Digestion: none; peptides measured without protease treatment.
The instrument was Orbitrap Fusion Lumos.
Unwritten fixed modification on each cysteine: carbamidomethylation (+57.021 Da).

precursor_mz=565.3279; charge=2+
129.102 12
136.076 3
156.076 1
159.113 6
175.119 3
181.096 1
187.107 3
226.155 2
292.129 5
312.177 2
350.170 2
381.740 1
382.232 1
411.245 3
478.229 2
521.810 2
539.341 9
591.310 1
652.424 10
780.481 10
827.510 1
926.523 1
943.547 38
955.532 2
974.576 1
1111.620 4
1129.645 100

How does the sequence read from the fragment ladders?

For precursor m/z 565.3279 and charge 2+: neutral mass 1128.641 Da.

y ions, from the C-terminus, starting at water plus a proton (19.018):
y1 175.119: +156.101 = R
y2 312.177: +137.058 = H
y3 411.245: +99.068 = V
y4 539.341: +128.096 = K
y5 652.424: +113.083 = L/I
y6 780.481: +128.057 = Q
y7 943.547: +163.066 = Y
MH+ exceeds the last y ion by 186.10, corresponding to a gap (could be S + V, in either order)

b ions read from the N-terminal end; the starting point is a proton (1.007):
b2 187.107: +186.100 = a gap (could be S + V, in either order)
b3 350.170: +163.063 = Y
b4 478.229: +128.059 = Q
b5 591.310: +113.081 = L/I
b(n) 955.532: +364.222 = a stretch of undetermined residues
The last b ion falls 156.11 short of MH+ minus water, which corresponds to R

These steps get as far as <186.100>YQLKVHR, leaving the gaps open. L is written for L/I.

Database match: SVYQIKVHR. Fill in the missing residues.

186.100: SV, 186.100 by calculation
The peptide's calculated mass is 1128.640 Da.

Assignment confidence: near certain, 99%
Fragment matches:
| m/z | ion |
|---|---|
| 136.08 | immonium Y |
| 159.11 | a2 |
| 175.12 | y1 |
| 187.11 | b2 |
| 292.13 | internal YQ |
| 312.18 | y2 |
| 350.17 | b3 |
| 382.23 | y6-17^2+ |
| 411.25 | y3 |
| 478.23 | b4 |
| 521.81 | y8^2+ |
| 539.34 | y4 |
| 591.31 | b5 |
| 652.42 | y5 |
| 780.48 | y6 |
| 926.52 | y7-17 |
| 943.55 | y7 |
| 955.53 | b8 |
| 1129.65 | p |